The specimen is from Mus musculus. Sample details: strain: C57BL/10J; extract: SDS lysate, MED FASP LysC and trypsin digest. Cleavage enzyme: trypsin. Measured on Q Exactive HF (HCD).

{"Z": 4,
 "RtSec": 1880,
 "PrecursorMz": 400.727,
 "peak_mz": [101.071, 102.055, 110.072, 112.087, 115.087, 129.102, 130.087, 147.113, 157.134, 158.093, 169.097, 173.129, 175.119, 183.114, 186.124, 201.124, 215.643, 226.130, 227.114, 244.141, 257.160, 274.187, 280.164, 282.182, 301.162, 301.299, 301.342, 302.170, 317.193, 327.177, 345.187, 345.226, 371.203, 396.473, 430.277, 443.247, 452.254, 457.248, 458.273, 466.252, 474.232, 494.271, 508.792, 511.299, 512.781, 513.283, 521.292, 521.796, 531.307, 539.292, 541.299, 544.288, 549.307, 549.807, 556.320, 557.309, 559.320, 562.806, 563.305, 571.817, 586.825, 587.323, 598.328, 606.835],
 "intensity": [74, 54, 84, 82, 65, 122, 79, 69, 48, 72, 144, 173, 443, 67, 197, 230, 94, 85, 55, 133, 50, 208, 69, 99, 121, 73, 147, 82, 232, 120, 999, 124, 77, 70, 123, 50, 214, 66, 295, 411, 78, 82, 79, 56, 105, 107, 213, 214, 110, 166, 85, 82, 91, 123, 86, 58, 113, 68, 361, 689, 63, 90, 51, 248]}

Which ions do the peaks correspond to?
101.071 [imm Q], 102.055 [imm E], 112.087 [imm R-NH3], 158.093 [y1-NH3], 175.119 [y1], 226.130 [b2-H2O], 227.114 [b2-NH3], 244.141 [b2], 257.160 [y2-NH3], 274.187 [y2], 280.164 [b5++], 302.170 [internal-STI], 317.193 [a3], 327.177 [b3-H2O], 345.187 [b3], 345.226 [y3], 396.473 [prec-NH3++++], 430.277 [a4], 457.248 [b8-H2O++], 458.273 [b4], 466.252 [b8++], 474.232 [internal-TSRE], 512.781 [y9-NH3++], 513.283 [y9-NH3++ isotope], 521.292 [y9++], 521.796 [y9++ isotope], 539.292 [y5-NH3], 556.320 [y5], 559.320 [b5], 563.305 [y10-NH3++], 571.817 [y10++], 586.825 [b10++], 587.323 [b10++ isotope]

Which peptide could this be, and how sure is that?
RSTITSREIQT(-18.01)AVR [85%]; other [15%]

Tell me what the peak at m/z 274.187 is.
You are looking at y2 at m/z 274.187, which corresponds to the last 2 residues (VR), charge 1+.

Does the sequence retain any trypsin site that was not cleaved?
Cleavage was missed after R1 and R7, for a total of 2.